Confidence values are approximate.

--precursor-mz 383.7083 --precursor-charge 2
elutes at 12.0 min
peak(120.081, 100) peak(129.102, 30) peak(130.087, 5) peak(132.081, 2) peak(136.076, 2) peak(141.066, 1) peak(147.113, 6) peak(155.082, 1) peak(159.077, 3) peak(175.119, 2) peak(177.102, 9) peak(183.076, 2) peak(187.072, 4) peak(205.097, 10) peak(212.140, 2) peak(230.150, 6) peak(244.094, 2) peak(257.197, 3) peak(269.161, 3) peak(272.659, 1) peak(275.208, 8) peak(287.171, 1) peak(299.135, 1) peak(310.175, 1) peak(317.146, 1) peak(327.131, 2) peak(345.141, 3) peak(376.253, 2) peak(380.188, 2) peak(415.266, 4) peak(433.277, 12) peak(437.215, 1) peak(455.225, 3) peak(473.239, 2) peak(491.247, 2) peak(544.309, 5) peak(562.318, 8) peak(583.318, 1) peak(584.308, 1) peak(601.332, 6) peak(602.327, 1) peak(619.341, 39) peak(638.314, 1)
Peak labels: 147.113 [y_1 +K]; 433.277 [y_4 +KGT]; 562.318 [y_5 +E]; 619.341 [y_6 +G]; 310.175 [y_6++]; 205.097 [b_2 +FG]; 129.102 [y_1-H2O]; 130.087 [y_1-NH3]; 230.150 [y_2-H2O]; 287.171 [y_3-H2O]; 415.266 [y_4-H2O]; 544.309 [y_5-H2O]; 272.659 [y_5-H2O++]; 601.332 [y_6-H2O]; 177.102 [a_2]; 141.066 [int. GT-H2O]; 159.077 [int. GT]; 187.072 [int. GE]; 120.081 [imm(F)]
Candidates:
#1 FGEKGTK (probable)
Mods: none | Formula: C34H55N9O11 | Theoretical neutral mass: 765.4021 Da | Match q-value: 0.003 | Source protein: E3 ubiquitin-protein ligase TRIM71 (TRIM71, Q2Q1W2) | Residues: 690-696 | Measured neutral mass: 765.402 Da | Order not fixed by the main ion series: K4-T6

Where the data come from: Sample origin: Homo sapiens. Serum diluted in 8 M urea, reduced (DTT), alkylated (IAA), trypsin digested, SepPak desalted; 500 ng on EASY-nLC 1200 with 40 cm C18 column, Q Exactive HF, data-dependent top-15 HCD. The sample: material: serum; clinical group: HLA-conferred type 1 diabetes risk. Proteins were cut into peptides with trypsin. Which instrument and fragmentation? Q Exactive HF and HCD.